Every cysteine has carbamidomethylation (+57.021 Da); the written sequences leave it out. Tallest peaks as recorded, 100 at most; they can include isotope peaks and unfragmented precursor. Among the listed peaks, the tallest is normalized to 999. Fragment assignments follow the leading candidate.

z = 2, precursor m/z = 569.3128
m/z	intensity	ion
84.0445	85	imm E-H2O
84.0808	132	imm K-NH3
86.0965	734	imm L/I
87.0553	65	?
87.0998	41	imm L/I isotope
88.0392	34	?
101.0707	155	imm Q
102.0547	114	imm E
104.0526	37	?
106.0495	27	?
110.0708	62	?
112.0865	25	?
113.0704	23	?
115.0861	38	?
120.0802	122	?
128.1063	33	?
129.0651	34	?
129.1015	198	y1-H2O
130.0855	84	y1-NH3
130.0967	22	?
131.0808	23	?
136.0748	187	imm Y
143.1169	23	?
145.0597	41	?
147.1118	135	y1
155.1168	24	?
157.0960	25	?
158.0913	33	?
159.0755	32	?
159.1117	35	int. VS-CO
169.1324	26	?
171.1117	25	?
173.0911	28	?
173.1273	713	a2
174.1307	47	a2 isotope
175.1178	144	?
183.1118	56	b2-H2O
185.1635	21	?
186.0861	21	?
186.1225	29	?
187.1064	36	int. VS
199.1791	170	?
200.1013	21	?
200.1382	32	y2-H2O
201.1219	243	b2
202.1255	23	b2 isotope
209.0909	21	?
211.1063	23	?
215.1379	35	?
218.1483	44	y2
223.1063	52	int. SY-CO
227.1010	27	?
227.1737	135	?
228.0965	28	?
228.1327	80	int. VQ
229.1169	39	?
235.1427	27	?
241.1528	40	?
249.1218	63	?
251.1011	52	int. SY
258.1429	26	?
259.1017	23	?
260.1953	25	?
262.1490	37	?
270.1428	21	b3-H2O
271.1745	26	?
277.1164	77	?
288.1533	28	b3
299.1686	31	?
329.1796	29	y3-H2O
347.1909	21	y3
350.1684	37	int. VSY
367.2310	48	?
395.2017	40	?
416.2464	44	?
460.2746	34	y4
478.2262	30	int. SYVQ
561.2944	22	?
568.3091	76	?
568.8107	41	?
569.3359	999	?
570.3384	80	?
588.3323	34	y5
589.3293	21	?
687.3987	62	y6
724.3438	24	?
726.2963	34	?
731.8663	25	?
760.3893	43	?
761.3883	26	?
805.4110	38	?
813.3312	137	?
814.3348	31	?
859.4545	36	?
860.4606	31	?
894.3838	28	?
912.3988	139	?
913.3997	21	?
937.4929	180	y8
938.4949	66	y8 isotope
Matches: {"TVSYVQIEAK": 0.99}
Modifications: none; Formula: C51H84N12O17; Calculated monoisotopic mass: 1136.6077 Da; Error: +2.9 ppm; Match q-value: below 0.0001; Residues whose order the peaks leave open: T1-V2
Probable co-eluting peptide: LLVSSEDYGR (2+, m/z 569.79): 175.1178 [y1], 227.1737 [b2], 395.2017 [y3], 726.2963 [y6], 813.3312 [y7], 912.3988 [y8]

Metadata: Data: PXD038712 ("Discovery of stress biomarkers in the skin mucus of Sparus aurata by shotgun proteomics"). The biological material was derived from Sparus aurata. Sample details: material: skin mucus; treatment: repeated net-handling. Enzyme: trypsin. Which instrument? Q Exactive.